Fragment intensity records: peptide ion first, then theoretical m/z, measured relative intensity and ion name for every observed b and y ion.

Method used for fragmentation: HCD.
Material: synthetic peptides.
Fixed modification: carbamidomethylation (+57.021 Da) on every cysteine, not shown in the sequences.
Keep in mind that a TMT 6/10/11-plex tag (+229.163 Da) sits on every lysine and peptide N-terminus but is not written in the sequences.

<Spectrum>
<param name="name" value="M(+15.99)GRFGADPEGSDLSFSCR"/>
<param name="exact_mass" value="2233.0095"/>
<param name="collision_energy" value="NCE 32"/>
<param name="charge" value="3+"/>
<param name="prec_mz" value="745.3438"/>
<peak_mz>1254.542 1157.489 1028.447 980.482 971.425 929.413 884.393 833.391 789.875 769.366 733.333 656.282 627.775 603.792 569.250 490.745 422.182 175.119</peak_mz>
<y>100 2 11 1 2 6 2 2 1 16 6 5 2 1 2 78 2 5</y>
<ann>"y11" "y10" "y9" "b7" "y8" "y17++" "y7" "b14++" "b13++" "y6" "b12++" "y5" "y11++" "b9++" "y4" "b7++" "y3" "y1"</ann>
</Spectrum>

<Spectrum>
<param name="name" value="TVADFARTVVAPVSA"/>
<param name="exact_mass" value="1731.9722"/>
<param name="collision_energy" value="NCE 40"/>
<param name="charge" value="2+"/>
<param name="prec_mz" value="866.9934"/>
<peak_mz>1402.769 1360.779 1303.700 1289.741 1232.663 1190.673 1117.636 834.456 778.954 763.419 729.419 680.893 645.374 616.350 595.840 546.306 501.323 495.782 444.245 430.286 373.208 331.218 276.155 177.087</peak_mz>
<y>18 11 14 9 12 10 66 31 6 39 28 31 46 100 43 16 24 20 9 38 23 72 6 18</y>
<ann>"y14" "b11" "y13" "b10" "y12" "b9" "y11" "b6" "b13++" "b5" "b12++" "b11++" "b10++" "b4" "b9++" "b8++" "b3" "b7++" "y5" "b2" "y4" "b1" "y3" "y2"</ann>
</Spectrum>

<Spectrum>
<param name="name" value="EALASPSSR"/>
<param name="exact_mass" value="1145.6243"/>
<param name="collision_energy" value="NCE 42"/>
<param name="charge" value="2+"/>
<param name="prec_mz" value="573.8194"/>
<peak_mz>972.520 885.488 788.426 717.389 701.403 614.371 604.305 543.334 533.268 446.236 430.250 359.213 262.151 175.119</peak_mz>
<y>13 7 38 17 72 69 17 56 13 24 54 51 5 100</y>
<ann>"b8" "b7" "y8" "y7" "b5" "b4" "y6" "b3" "y5" "y4" "b2" "b1" "y2" "y1"</ann>
</Spectrum>

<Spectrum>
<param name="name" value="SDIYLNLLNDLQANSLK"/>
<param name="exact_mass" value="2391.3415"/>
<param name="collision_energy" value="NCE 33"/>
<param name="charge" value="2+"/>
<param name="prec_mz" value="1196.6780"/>
<peak_mz>1848.043 1684.979 1571.895 1503.826 1457.853 1390.742 1344.768 1275.715 1231.684 1161.672 1117.641 1048.588 1002.615 935.504 889.530 821.461 761.472 708.377 690.435 576.392 545.313 489.360 432.229 376.276 317.202</peak_mz>
<y>8 14 31 11 19 43 39 11 60 37 19 62 63 75 35 62 55 74 38 34 59 22 100 80 8</y>
<ann>"y14" "y13" "y12" "b11" "y11" "b10" "y10" "b9" "y9" "b8" "y8" "b7" "y7" "b6" "y6" "b5" "y5" "b4" "y4" "y3" "b3" "y2" "b2" "y1" "b1"</ann>
</Spectrum>

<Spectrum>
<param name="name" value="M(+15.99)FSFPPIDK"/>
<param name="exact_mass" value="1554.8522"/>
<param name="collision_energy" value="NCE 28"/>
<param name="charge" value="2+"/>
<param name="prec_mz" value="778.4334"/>
<peak_mz>1180.591 1179.661 1065.564 1032.593 945.561 855.427 798.492 758.374 701.440 611.306 604.387 524.274 491.303 399.750 377.206 376.276</peak_mz>
<y>17 9 3 8 12 3 100 56 12 14 2 8 12 5 22 87</y>
<ann>"b8" "y8" "b7" "y7" "y6" "b5" "y5" "b4" "y4" "b3" "y3" "b2" "y2" "y5++" "b1" "y1"</ann>
</Spectrum>

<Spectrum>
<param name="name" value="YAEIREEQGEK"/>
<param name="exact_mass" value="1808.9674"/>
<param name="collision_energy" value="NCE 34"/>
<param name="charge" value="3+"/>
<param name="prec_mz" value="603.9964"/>
<peak_mz>1104.585 948.484 819.441 717.857 709.378 706.397 690.398 673.859 653.335 624.825 609.338 593.313 562.340 560.795 552.796 505.318 496.274 464.271 431.753 393.234 376.276 253.163</peak_mz>
<y>2 5 10 9 10 6 14 3 2 5 100 52 21 19 2 3 5 4 8 7 17 2</y>
<ann>"y7" "y6" "y5" "b10++" "y10++" "b4" "y4" "y9++" "b9++" "b8++" "y8++" "b3" "y3" "b7++" "y7++" "y2" "b6++" "b2" "b5++" "b1" "y1" "y2++"</ann>
</Spectrum>

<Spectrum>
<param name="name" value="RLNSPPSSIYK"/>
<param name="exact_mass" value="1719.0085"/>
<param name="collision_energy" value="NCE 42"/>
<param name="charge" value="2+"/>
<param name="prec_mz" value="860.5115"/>
<peak_mz>1344.747 1181.684 1107.625 1068.600 1020.593 923.540 826.487 739.455 700.430 652.423 613.398 539.339 534.804 499.355 386.271 376.276</peak_mz>
<y>11 9 12 12 48 27 10 18 27 16 31 71 16 16 54 100</y>
<ann>"b10" "b9" "y8" "b8" "y7" "y6" "y5" "y4" "b4" "y3" "b3" "y2" "b8++" "b2" "b1" "y1"</ann>
</Spectrum>

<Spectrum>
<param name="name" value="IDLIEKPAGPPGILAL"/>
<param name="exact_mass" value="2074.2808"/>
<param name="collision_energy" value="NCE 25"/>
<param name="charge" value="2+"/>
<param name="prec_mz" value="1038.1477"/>
<peak_mz>1618.014 1395.861 1391.846 1338.840 1262.803 1170.750 972.600 937.082 905.545 880.540 823.998 813.492 795.487 746.961 737.456 698.434 684.449 680.434 669.924 583.381 571.365 458.281 343.254</peak_mz>
<y>2 9 3 6 5 23 98 100 31 88 14 14 2 13 13 14 14 36 8 5 9 28 11</y>
<ann>"y14" "b9" "y12" "b8" "y11" "b6" "b15++" "b14++" "y10" "b13++" "b12++" "b5" "b11++" "b10++" "y8" "b9++" "b4" "y7" "b8++" "y6" "b3" "b2" "b1"</ann>
</Spectrum>

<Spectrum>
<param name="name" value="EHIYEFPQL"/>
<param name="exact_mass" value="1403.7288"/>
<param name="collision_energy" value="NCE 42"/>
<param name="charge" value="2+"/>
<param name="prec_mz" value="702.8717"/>
<peak_mz>1048.530 901.462 772.419 609.356 496.272 451.234 386.713 359.213 357.213 260.160 132.102</peak_mz>
<y>2 17 16 45 100 12 8 30 17 7 2</y>
<ann>"b6" "b5" "b4" "b3" "b2" "b5++" "b4++" "b1" "y3" "y2" "y1"</ann>
</Spectrum>

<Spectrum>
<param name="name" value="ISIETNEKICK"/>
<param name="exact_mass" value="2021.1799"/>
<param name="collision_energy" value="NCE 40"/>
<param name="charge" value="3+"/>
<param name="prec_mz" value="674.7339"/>
<peak_mz>1479.824 1373.804 1350.781 1249.734 1135.691 1016.546 1006.648 887.504 840.474 823.963 796.958 773.461 743.948 740.416 687.406 675.894 672.413 649.390 625.371 568.349 543.370 536.306 503.828 430.286 376.276 343.254</peak_mz>
<y>9 3 9 9 6 36 11 26 57 4 14 24 11 20 33 35 61 57 10 14 36 100 32 92 52 90</y>
<ann>"y8" "b8" "y7" "y6" "y5" "b7" "y4" "b6" "y10++" "b10++" "y9++" "b5" "b9++" "y8++" "b8++" "y7++" "b4" "y3" "y6++" "y5++" "b3" "y2" "y4++" "b2" "y1" "b1"</ann>
</Spectrum>

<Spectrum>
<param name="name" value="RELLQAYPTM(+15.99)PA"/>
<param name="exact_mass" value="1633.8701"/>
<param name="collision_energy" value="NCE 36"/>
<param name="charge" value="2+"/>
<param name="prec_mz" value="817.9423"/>
<peak_mz>1448.777 1301.741 1103.641 940.578 869.541 741.482 724.892 695.307 651.374 628.398 600.851 552.324 532.244 470.793 334.143 187.108</peak_mz>
<y>3 10 46 25 9 3 9 1 56 5 24 79 10 29 16 100</y>
<ann>"b10" "b9" "b7" "b6" "b5" "b4" "b10++" "y6" "b9++" "b3" "b8++" "b7++" "y5" "b6++" "y3" "y2"</ann>
</Spectrum>

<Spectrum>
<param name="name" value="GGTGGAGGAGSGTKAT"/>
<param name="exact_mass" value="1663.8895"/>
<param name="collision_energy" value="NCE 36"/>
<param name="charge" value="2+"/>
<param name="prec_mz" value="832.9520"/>
<peak_mz>1378.712 1321.691 1220.643 1163.622 1035.563 1016.496 978.542 959.474 921.520 872.442 850.483 815.421 793.462 773.423 744.384 737.904 706.430 687.362 649.408 630.341 559.304 548.361 445.261 344.213 287.192</peak_mz>
<y>7 7 14 7 29 7 7 14 7 14 36 29 14 64 21 100 21 14 7 29 14 21 21 14 7</y>
<ann>"y15" "y14" "y13" "y12" "y10" "b12" "y9" "b11" "y8" "b10" "y7" "b9" "y6" "b15++" "b8" "b14++" "y5" "b7" "y4" "b6" "b5" "y3" "b3" "b2" "b1"</ann>
</Spectrum>